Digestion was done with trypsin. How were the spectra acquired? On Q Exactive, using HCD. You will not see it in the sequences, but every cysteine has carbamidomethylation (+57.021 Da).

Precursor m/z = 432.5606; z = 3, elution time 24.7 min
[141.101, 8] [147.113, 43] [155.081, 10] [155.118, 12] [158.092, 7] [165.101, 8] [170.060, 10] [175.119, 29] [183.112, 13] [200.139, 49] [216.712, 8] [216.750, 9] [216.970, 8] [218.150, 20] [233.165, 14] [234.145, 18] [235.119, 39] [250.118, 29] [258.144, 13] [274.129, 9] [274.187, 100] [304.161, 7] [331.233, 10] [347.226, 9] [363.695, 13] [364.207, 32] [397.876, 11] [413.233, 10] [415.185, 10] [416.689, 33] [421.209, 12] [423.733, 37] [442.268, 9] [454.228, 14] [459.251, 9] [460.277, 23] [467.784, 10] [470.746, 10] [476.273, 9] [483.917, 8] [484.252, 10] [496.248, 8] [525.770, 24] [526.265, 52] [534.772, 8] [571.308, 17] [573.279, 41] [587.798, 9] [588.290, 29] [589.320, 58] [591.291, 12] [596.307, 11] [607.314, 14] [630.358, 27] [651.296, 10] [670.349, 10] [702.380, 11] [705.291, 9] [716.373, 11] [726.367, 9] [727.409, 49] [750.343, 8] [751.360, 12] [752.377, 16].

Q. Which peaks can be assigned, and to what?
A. 589.320 (y5) | 526.265 (y9-NH3^2) | 200.139 (a2) | 147.113 (y1) | 525.770 (y9-H2O^2) | 234.145 (y2) | 363.695 (y6^2) | 470.746 (y8^2) | 413.233 (y7^2) | 347.226 (y3) | 534.772 (y9^2)

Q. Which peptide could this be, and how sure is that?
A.
#1 NIQDVHNQISK [almost certain, 99%]

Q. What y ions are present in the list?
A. y1, y2, y3, y5, y6, y7, y8 and y9.